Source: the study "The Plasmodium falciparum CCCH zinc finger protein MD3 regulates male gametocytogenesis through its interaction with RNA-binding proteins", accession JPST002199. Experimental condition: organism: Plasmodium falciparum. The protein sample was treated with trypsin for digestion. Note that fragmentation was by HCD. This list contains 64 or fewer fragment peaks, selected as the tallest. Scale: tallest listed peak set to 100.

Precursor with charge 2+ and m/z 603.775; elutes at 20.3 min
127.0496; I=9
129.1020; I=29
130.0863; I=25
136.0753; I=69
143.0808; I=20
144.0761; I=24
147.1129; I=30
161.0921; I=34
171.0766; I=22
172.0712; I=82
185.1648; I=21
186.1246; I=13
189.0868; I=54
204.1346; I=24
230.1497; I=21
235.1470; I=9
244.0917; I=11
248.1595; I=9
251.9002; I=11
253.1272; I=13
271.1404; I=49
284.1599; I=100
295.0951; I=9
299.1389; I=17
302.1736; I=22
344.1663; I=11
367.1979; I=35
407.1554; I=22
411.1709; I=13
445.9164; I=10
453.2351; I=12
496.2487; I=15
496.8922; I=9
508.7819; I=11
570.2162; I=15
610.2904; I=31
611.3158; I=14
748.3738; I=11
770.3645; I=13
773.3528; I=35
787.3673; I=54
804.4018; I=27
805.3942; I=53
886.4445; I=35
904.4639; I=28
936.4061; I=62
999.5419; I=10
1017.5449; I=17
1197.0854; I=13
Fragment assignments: 129.1020: y1-H2O | 130.0863: y1-NH3 | 136.0753: imm(Y) | 144.0761: a2 | 147.1129: y1 | 172.0712: b2 | 186.1246: y2-H2O | 204.1346: y2 | 253.1272: b3-H2O | 271.1404: b3 | 367.1979: y3 | 407.1554: internal YNE | 496.2487: y4 | 570.2162: internal YYNE | 610.2904: y5 | 773.3528: y6 | 936.4061: y7
Top hit: NGVYYNEYGK (secure, 99%)
Chemical formula: C55H75N13O18; Calculated mass: 1205.5353 Da; Cleavages seen: 8 of 9; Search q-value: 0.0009; Measured neutral mass: 1205.535 Da